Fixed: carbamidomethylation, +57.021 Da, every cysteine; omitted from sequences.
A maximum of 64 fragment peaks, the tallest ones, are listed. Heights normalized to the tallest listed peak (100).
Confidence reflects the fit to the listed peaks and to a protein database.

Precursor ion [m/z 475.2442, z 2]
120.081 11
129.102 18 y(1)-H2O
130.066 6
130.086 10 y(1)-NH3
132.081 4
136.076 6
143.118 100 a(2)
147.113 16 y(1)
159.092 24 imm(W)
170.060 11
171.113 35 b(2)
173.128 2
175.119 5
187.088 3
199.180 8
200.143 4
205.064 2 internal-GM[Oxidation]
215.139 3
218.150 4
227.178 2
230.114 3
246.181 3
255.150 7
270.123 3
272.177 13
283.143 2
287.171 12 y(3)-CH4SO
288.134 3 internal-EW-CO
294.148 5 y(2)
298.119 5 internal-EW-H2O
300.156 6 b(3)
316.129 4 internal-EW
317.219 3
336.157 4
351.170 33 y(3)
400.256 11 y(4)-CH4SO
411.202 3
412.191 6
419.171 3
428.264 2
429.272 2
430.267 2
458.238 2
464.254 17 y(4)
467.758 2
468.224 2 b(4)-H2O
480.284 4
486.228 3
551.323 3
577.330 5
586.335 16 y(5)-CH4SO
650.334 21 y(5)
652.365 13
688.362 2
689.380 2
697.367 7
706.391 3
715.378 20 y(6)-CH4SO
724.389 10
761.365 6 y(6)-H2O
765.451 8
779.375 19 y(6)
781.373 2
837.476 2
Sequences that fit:
#1 GLEWIGM[Oxidation]K (confident)
Modifications: oxidation on M7
Elemental formula: C43H68N10O12S
Calculated monoisotopic mass: 948.4739 Da
Error: -0.0 ppm
Cleavages seen: 6 of 7
Precursor neutral mass: 948.474 Da
Residues whose order the peaks leave open: G1-L2

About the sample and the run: Biological source: Dicentrarchus labrax. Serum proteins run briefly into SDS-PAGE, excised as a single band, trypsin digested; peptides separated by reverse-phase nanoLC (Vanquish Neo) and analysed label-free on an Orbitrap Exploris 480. Sample conditions: material: blood serum. The enzyme used for digestion was trypsin. The instrument in this experiment was Orbitrap Exploris 480.